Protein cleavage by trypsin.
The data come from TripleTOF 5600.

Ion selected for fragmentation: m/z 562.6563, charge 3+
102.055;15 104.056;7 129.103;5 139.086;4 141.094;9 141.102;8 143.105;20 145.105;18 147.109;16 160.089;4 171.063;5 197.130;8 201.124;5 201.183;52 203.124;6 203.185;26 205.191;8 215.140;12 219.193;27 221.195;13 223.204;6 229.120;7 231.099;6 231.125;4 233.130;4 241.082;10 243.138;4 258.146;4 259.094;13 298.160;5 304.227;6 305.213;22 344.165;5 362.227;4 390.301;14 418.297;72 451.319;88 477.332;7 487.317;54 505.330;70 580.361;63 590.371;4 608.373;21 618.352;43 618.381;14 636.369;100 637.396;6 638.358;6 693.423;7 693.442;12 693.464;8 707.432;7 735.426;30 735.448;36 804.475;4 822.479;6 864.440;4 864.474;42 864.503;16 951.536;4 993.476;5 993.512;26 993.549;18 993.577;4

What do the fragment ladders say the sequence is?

The 3+ precursor at m/z 562.6563 corresponds to a neutral mass of 1684.947 Da.

The y-ion series, read from the C-terminus, with a start of 19.018 (water plus a proton):
y1 451.319: +432.301 = K(+304.21)
y2 580.361: +129.042 = E
y3 693.442: +113.081 = L/I
y4 822.479: +129.037 = E
y5 951.536: +129.057 = E
Spacing between the final y ion and MH+: 734.42 = a gap that this step does not resolve

The b series goes from the N-terminus, and its starting value is a proton (1.007):
b1 418.297: +417.290 = L/I with the terminal +304.21
b2 505.330: +87.033 = S
b3 636.369: +131.039 = M
b4 735.448: +99.079 = V
b5 864.474: +129.026 = E
b6 993.512: +129.038 = E
Subtract the last b ion from the whole peptide (MH+, less water): 674.43 = a gap that this step does not resolve

The spectrum matches [+304.2054]-ISMVEELEK[+304.2054], whose calculated mass is 1684.953 Da. The ladders do not distinguish L from I.

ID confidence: 0.99
Annotated peaks: 636.37 b3; 451.32 y1; 418.30 b1; 505.33 b2; 580.36 y2; 487.32 b2-H2O; 618.35 b3-H2O; 864.47 b5; 735.45 b4; 993.51 b6; 305.21 whole tag; 608.37 a3; 102.06 immonium E; 390.30 a1; 259.09 int(EE); 693.44 y3; 241.08 int(EE-H2O); 229.12 int(VE); 477.33 a2; 104.06 immonium M; 822.48 y4; 231.10 int(EE-CO); 201.12 int(VE-CO); 951.54 y5; 804.48 y4-H2O